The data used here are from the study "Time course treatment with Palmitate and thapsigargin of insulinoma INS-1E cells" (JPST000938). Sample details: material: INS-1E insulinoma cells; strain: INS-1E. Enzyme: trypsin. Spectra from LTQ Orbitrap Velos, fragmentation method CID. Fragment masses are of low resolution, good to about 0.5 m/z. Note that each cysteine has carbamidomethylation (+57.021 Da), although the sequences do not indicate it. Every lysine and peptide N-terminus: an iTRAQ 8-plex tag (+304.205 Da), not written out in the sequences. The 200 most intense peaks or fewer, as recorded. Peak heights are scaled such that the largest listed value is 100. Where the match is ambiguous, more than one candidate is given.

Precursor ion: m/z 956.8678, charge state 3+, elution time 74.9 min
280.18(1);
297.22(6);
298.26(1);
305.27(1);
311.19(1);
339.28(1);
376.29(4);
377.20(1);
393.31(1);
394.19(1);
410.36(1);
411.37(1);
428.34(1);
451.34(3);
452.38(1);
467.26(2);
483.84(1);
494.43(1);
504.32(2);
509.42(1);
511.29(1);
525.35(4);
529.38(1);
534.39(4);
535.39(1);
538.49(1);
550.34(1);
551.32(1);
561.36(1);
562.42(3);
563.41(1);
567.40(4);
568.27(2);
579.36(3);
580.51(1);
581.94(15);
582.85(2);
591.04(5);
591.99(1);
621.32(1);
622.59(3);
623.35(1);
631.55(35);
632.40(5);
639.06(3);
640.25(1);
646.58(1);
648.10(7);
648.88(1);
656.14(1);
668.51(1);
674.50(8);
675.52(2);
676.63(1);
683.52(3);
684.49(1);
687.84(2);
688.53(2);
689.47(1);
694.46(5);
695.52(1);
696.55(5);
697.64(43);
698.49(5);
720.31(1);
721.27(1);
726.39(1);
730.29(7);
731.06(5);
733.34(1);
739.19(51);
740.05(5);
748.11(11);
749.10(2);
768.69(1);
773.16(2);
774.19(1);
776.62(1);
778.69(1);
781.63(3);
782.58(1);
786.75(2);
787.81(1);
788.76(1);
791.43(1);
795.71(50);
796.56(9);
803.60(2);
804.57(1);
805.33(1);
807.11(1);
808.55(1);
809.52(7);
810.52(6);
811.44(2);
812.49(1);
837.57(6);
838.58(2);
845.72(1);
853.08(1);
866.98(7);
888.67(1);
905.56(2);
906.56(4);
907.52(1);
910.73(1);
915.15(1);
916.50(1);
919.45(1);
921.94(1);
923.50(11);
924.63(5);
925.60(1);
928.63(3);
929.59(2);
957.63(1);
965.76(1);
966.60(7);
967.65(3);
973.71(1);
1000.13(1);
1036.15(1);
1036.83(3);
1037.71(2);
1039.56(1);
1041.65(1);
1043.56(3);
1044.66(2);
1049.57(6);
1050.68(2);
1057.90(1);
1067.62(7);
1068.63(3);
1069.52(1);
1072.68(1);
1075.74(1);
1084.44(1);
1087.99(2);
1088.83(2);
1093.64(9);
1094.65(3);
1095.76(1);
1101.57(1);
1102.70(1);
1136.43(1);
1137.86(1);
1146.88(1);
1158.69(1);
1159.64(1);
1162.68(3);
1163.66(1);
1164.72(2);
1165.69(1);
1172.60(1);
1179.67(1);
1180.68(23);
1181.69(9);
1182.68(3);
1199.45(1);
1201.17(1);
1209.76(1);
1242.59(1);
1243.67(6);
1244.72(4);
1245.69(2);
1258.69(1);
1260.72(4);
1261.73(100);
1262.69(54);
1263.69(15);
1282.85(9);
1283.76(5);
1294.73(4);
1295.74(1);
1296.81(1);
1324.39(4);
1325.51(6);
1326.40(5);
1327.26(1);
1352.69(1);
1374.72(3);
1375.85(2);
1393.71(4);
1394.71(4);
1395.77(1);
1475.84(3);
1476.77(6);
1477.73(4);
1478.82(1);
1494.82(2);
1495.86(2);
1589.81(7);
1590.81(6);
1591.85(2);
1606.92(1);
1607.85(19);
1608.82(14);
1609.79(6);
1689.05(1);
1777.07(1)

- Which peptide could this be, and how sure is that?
  1) AQGLYETINVTIPAGIQTDQK [99%]

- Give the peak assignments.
  b1 376.29 | b1 iso1 377.20 | y1 451.34 | y1 iso1 452.38 | b2 504.32 | y2-17 562.42 | y2-17 iso1 563.41 | y2 579.36 | y2 iso1 580.51 | y9(2+) 631.55 | b4 674.50 | b4 iso1 675.52 | y10(2+) 687.84 | y3 694.46 | y3 iso1 695.52 | b10(2+) 697.64 | b11(2+) 748.11 | b12-18(2+) 795.71 | a5 809.52 | b5 837.57 | b5 iso1 838.58 | y5 923.50 | y5 iso1 924.63 | b6 966.60 | b6 iso1 967.65 | b7-18 1049.57 | b7-18 iso1 1050.68 | b7 1067.62 | b7 iso1 1068.63 | y7 1093.64 | y7 iso1 1094.65 | b8-18 1162.68 | b8-18 iso1 1163.66 | y8 1164.72 | y8 iso1 1165.69 | b8 1180.68 | b8 iso1 1181.69 | y9 1261.73 | y9 iso1 1262.69 | b9 1294.73 | b9 iso1 1295.74 | y10 1374.72 | y10 iso1 1375.85 | b10 1393.71 | b10 iso1 1394.71 | y11 1475.84 | b11 1494.82 | b11 iso1 1495.86 | b12 1607.85 | b12 iso1 1608.82

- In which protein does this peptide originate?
  DnaJ homolog subfamily A member 3, mitochondrial (Dnaja3, A6K4R9, Rattus norvegicus), residues 365 to 385 (shared; other genes: 1).